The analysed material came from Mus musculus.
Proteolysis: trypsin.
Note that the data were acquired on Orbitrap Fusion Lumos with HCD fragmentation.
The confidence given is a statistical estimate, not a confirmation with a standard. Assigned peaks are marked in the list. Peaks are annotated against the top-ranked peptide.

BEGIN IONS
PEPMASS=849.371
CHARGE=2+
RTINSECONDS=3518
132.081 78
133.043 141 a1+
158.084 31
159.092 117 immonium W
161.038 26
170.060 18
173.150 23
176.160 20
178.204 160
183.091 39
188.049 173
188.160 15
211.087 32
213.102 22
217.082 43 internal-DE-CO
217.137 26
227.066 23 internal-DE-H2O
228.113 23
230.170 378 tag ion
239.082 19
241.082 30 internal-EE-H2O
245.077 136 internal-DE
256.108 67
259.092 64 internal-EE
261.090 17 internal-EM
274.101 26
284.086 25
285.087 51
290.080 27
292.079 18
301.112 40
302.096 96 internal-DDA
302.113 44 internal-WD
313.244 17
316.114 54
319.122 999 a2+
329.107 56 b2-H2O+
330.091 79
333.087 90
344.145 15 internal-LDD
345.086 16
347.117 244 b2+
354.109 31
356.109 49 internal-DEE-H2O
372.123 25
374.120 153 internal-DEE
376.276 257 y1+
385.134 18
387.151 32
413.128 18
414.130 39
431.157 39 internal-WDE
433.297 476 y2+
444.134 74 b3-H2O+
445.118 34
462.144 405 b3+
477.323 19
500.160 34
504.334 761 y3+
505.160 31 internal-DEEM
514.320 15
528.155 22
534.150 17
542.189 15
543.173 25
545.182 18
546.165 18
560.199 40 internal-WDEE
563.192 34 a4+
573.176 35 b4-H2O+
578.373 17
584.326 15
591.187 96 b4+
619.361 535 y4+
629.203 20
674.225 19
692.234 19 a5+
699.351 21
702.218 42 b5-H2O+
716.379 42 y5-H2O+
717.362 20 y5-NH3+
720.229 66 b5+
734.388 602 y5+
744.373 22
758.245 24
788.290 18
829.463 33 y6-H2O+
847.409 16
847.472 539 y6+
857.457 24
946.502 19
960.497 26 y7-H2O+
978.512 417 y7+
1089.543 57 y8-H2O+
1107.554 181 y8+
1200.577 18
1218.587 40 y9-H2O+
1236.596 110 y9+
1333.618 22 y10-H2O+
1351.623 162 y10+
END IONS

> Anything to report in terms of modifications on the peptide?
Yes. Modification list: carbamidomethylation on C1 and a TMT 6/10/11-plex tag on K12.

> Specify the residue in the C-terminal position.
Lysine [K].

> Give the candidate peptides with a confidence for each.
C(+57.02)WDEEMLDDAGK(+229.16) - almost certain